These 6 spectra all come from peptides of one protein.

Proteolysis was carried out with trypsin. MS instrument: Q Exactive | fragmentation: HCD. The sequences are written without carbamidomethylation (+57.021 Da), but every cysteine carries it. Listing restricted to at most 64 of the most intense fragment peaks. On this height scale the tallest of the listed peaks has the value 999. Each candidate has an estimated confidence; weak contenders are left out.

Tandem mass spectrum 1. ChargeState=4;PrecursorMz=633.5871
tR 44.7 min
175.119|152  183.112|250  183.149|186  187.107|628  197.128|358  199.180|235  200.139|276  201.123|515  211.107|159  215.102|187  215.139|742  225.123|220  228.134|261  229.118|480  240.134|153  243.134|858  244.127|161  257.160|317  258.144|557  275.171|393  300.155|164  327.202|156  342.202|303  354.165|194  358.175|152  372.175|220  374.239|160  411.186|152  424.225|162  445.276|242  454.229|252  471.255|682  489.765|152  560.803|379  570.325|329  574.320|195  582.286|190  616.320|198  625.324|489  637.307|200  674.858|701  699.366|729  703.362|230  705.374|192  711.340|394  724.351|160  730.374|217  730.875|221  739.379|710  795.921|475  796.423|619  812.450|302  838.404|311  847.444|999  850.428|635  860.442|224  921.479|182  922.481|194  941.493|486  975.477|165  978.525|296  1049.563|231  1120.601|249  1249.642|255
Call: DKNIVELEIEVEAAKFEEAVQK 99%
Peak annotations:
mz,ion
200.139,internal AK
201.123,internal VE-CO
211.107,internal VE-H2O
215.139,internal EL-CO
225.123,internal EL-H2O
228.134,internal NI
229.118,internal VE
243.134,internal EL
244.127,b2
257.160,y2-H2O
258.144,y2-NH3
275.171,y2
300.155,internal VEA
327.202,internal NIV
342.202,internal IVE
354.165,internal ELE-H2O
358.175,b3
372.175,internal ELE
374.239,y3
445.276,y4
454.229,b4-NH3
471.255,b4
489.765,y8++
560.803,y10++
570.325,b5
574.320,y5
616.320,y11-H2O++
625.324,y11++
674.858,y12++
699.366,b6
703.362,y6
730.374,y13-H2O++
730.875,y13-H2O++ isotope
739.379,y13++
795.921,y14++
796.423,y14++ isotope
812.450,b7
850.428,y7
860.442,y15++
941.493,b8
978.525,y8
1049.563,y9
1120.601,y10
1249.642,y11

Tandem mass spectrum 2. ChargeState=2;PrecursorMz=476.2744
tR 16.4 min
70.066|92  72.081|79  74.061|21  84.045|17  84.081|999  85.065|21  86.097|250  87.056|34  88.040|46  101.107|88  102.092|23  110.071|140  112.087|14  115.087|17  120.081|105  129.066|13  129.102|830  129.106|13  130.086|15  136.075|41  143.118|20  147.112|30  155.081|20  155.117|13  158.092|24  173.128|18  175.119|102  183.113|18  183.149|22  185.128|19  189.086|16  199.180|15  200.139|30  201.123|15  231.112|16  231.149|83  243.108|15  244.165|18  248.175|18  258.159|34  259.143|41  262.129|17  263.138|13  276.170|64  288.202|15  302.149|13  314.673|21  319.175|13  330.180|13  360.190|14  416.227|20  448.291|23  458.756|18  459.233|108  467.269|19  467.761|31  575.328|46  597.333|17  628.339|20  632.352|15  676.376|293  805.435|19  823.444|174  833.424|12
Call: KFTVPGFR 98%
Peak annotations:
mz,ion
70.066,Imm-P
72.081,Imm-V
74.061,Imm-T
84.081,Imm-K-NH3
101.107,a1
112.087,Imm-R-NH3
120.081,Imm-F
158.092,y1-NH3
175.119,y1
248.175,a2
258.159,b2-H2O
259.143,b2-NH3
276.170,b2
302.149,internal PGF
330.180,y6-NH3++
360.190,b3-NH3
459.233,y4-NH3
467.269,precursor-H2O++
467.761,precursor-NH3++
575.328,y5
676.376,y6
805.435,y7-H2O
823.444,y7

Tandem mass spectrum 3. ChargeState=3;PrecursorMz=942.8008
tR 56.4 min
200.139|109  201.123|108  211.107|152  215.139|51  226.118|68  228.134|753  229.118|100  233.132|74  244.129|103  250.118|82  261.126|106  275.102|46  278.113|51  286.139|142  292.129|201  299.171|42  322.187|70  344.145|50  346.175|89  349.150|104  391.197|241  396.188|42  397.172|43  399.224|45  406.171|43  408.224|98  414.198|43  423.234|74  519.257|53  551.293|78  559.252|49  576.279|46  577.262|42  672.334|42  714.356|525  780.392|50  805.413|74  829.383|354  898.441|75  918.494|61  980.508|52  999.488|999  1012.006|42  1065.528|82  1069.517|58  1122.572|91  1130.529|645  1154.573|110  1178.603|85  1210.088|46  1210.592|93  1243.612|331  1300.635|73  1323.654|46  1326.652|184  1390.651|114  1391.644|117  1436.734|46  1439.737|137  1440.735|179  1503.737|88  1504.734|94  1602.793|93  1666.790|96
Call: LNYQGLDLDKYLM[Oxidation]IMGIDYQTFR 99%
Peak annotations:
mz,ion
200.139,a2
201.123,internal LD-CO
211.107,b2-NH3
228.134,b2
229.118,internal LD
233.132,internal LM[Oxidation]-CO
244.129,internal DK
250.118,internal NY-CO
261.126,internal LM[Oxidation]
278.113,internal NY
286.139,internal GLD
292.129,internal YQ
299.171,internal QGL
322.187,y2
344.145,internal DLD
349.150,internal YQG
391.197,b3
399.224,internal GLDL
406.171,internal NYQ
414.198,internal QGLD
423.234,y3
519.257,b4
551.293,y4
559.252,b5-NH3
576.279,b5
672.334,b6-NH3
714.356,y5
829.383,y6
999.488,y8
1012.006,y16++
1069.517,y17++
1122.572,y19-CH4SO++
1130.529,y9
1154.573,y19++
1210.088,y20-NH3++
1210.592,y20-NH3++ isotope
1243.612,y10
1323.654,b11
1326.652,y11-CH4SO
1390.651,y11
1391.644,y11 isotope
1436.734,b12
1439.737,y12-CH4SO
1440.735,y12-CH4SO isotope
1503.737,y12
1504.734,y12 isotope
1602.793,y13-CH4SO
1666.790,y13

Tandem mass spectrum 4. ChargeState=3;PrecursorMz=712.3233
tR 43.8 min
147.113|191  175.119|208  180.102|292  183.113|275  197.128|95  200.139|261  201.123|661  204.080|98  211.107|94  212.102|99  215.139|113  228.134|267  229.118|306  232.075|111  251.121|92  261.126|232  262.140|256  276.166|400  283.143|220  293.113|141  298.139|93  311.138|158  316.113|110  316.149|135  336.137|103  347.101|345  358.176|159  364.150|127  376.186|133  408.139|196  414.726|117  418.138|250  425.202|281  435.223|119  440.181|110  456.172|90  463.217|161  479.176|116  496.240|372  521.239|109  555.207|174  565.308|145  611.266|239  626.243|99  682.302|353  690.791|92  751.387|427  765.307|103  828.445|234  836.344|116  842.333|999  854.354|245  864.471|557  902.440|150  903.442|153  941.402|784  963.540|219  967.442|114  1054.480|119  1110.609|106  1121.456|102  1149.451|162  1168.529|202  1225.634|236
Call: EVFYEDAINIVCADAYDK 99%
Peak annotations:
mz,ion
147.113,y1
200.139,internal IN-CO
201.123,a2
204.080,internal CA-CO
211.107,b2-H2O
228.134,internal IN
229.118,b2
232.075,internal CA
262.140,y2
283.143,internal FY-CO
293.113,internal YE
311.138,internal FY
316.113,internal EDA
347.101,internal CAD
358.176,b3-H2O
376.186,b3
408.139,internal YED
418.138,internal CADA
425.202,y3
440.181,internal FYE
479.176,internal YEDA
496.240,y4
521.239,b4-H2O
555.207,internal FYED
611.266,y5
682.302,y6
765.307,b6-H2O
836.344,b7-H2O
842.333,y7
854.354,b7
941.402,y8
967.442,b8
1054.480,y9
1168.529,y10

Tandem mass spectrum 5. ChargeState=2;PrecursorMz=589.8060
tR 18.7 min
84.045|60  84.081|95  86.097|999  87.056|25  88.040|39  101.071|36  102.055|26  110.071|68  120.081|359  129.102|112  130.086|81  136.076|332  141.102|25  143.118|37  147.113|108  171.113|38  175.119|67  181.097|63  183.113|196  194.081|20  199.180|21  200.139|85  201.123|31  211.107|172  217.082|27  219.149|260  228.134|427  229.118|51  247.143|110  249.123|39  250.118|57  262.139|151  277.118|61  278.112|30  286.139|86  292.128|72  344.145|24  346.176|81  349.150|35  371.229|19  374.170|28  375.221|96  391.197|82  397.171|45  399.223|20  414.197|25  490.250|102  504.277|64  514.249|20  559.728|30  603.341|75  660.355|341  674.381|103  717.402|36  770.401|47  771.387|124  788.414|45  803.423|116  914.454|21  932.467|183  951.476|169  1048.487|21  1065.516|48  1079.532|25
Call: LNYQGLDLDK 99%
Peak annotations:
mz,ion
84.045,Imm-Q-NH3
84.081,Imm-K-NH3
86.097,Imm-L/I
87.056,Imm-N
88.040,Imm-D
101.071,Imm-Q
129.102,y1-H2O
130.086,y1-NH3
136.076,Imm-Y
143.118,internal GL-CO
147.113,y1
171.113,internal GL
200.139,a2
201.123,internal LD-CO
211.107,b2-NH3
228.134,b2
229.118,internal LD
250.118,internal NY-CO
262.139,y2
278.112,internal NY
286.139,internal GLD
292.128,internal YQ
344.145,internal DLD
349.150,internal YQG
374.170,b3-NH3
375.221,y3
391.197,b3
399.223,internal GLDL
414.197,internal QGLD
490.250,y4
660.355,y6
770.401,y7-H2O
771.387,y7-NH3
788.414,y7
951.476,y8
1048.487,y9-NH3
1065.516,y9

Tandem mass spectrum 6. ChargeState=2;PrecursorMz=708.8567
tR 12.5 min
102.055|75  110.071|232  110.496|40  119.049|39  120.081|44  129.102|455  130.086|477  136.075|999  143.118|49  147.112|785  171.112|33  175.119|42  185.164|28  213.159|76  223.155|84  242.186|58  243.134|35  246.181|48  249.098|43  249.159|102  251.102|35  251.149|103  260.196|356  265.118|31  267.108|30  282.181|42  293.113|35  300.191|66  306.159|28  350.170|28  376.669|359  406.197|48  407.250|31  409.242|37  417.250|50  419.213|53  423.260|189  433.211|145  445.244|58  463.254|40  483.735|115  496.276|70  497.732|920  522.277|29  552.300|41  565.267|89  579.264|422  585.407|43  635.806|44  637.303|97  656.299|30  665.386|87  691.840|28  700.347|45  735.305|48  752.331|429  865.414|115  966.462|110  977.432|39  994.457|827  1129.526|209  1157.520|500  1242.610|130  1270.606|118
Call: HLRDDDIEYIK 99%
Peak annotations:
mz,ion
102.055,Imm-E
110.071,Imm-H
129.102,y1-H2O
130.086,y1-NH3
136.075,Imm-Y
147.112,y1
223.155,a2
242.186,y2-H2O
243.134,internal IE
251.149,b2
260.196,y2
265.118,internal EY-CO
293.113,internal EY
376.669,b6++
406.197,internal IEY
407.250,b3
423.260,y3
433.211,b7++
497.732,b8++
522.277,b4
552.300,y4
579.264,b9++
635.806,b10++
637.303,b5
665.386,y5
700.347,precursor-NH3++
735.305,b6-NH3
752.331,b6
865.414,b7
966.462,a8
977.432,b8-NH3
994.457,b8
1129.526,a9
1157.520,b9
1242.610,a10
1270.606,b10

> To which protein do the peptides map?
Trigger factor (tig, A3DJ09, Acetivibrio thermocellus).

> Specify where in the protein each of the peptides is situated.
DKNIVELEIEVEAAKFEEAVQK (9-30), KFTVPGFR (38-45), EVFYEDAINIVCADAYDK (61-78), LNYQGLDLDK (323-332), LNYQGLDLDKYLMIMGIDYQTFR (323-345), HLRDDDIEYIK (399-409).

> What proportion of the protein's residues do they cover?
82 of the 428 residues, or 19%.